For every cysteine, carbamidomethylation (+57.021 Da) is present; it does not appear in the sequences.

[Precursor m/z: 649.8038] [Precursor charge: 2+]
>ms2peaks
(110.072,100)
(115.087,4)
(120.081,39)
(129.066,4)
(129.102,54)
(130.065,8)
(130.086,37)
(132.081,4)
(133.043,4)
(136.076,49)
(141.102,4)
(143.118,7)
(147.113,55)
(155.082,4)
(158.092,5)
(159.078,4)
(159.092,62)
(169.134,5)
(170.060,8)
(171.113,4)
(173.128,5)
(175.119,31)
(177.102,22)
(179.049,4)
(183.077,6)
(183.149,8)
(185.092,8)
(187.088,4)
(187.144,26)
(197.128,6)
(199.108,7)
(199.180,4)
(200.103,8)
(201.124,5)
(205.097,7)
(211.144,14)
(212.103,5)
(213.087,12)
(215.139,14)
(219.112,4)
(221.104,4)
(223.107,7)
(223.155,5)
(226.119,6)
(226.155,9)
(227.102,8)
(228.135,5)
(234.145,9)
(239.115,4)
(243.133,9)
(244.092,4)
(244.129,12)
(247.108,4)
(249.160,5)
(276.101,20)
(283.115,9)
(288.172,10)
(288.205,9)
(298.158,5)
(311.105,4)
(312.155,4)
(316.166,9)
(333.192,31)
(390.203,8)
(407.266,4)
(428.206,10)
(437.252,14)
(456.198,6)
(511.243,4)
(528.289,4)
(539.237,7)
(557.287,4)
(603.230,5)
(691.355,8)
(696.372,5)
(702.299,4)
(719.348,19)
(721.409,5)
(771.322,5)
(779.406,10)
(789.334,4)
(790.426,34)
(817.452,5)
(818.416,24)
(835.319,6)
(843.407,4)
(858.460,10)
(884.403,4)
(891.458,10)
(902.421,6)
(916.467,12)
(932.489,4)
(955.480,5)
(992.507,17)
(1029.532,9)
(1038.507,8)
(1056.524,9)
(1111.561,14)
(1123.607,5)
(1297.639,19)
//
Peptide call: GFNHM(+15.99)YSIWK (99%)
Chemical formula: C61H83N15O15S
Calculated mass: 1297.5914 Da
Error: +1.3 ppm
Intensity explained: 47%
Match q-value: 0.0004
Assigned peaks:
* 147.113 = y(1)+
* 333.192 = y(2)+
* 696.372 = y(5)+
* 843.407 = y(6)+
* 205.097 = b(2)+
* 456.198 = b(4)+
* 603.230 = b(5)+
* 129.102 = y(1)-H2O+
* 130.086 = y(1)-NH3+
* 316.166 = y(2)-NH3+
* 779.406 = y(6)-CH4SO+
* 916.467 = y(7)-CH4SO+
* 187.088 = b(2)-H2O+
* 539.237 = b(5)-CH4SO+
* 702.299 = b(6)-CH4SO+
* 789.334 = b(7)-CH4SO+
* 835.319 = b(7)-H2O+
* 902.421 = b(8)-CH4SO+
* 177.102 = a(2)+
* 428.206 = a(4)+
* 110.072 = imm. H
* 120.081 = imm. F
* 136.076 = imm. Y
* 159.092 = imm. W

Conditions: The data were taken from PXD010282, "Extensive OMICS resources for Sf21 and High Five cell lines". The study covers Spodoptera frugiperda and Trichoplusia ni. The digest was prepared with trypsin. Note that fragments of known charge are reported as if singly charged.